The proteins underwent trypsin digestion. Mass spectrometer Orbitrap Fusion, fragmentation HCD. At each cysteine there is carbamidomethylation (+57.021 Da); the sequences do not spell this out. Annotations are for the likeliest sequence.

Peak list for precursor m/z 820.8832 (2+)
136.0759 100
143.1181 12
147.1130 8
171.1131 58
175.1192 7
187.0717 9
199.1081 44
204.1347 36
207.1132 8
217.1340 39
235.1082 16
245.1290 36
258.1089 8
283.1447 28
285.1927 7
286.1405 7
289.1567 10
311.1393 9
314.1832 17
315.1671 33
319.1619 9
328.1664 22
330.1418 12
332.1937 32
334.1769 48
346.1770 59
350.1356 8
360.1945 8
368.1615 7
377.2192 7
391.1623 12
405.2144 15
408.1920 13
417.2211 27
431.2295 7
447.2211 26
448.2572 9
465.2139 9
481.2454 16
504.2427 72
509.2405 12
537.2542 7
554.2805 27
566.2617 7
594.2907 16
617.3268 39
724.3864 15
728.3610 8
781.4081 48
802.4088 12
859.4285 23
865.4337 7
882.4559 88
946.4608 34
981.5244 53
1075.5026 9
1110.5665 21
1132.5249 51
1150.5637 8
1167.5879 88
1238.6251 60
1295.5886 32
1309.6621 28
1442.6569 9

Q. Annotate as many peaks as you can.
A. 136.0759 -> Imm-Y, 504.2427 -> y5, 346.1770 -> b3, 171.1131 -> a2, 1132.5249 -> y12, 199.1081 -> b2, 217.1340 -> internal-PF-CO, 617.3268 -> y6, 204.1347 -> y2, 245.1290 -> internal-PF, 946.4608 -> y10, 315.1671 -> y3-NH3, 332.1937 -> y3, 1295.5886 -> y13, 283.1447 -> internal-FY-CO, 447.2211 -> y4, 859.4285 -> y9, 328.1664 -> b3-H2O, 314.1832 -> y3-H2O, 481.2454 -> a4, 408.1920 -> internal-PFY, 802.4088 -> y8, 509.2405 -> b4, 330.1418 -> internal-SGGQ, 1075.5026 -> y11, 1442.6569 -> y14, 311.1393 -> internal-FY, 187.0717 -> internal-GE, 465.2139 -> internal-PFYG, 147.1130 -> y1, 728.3610 -> y7-NH3, 350.1356 -> internal-YGE, 566.2617 -> b5, 368.1615 -> internal-FYG, 286.1405 -> internal-IGD

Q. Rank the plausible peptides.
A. TPFYGESGGQIGDQGK
Reliability: high, 99%

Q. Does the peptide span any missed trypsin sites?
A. None were missed.

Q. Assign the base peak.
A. The ion observed at m/z 136.0759 is Imm-Y. It represents the immonium ion of tyrosine.

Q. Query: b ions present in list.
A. b2, b3, b4 and b5.

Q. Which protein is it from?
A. Alanine--tRNA ligase (alaS, D5RBP3), residues 488 to 503.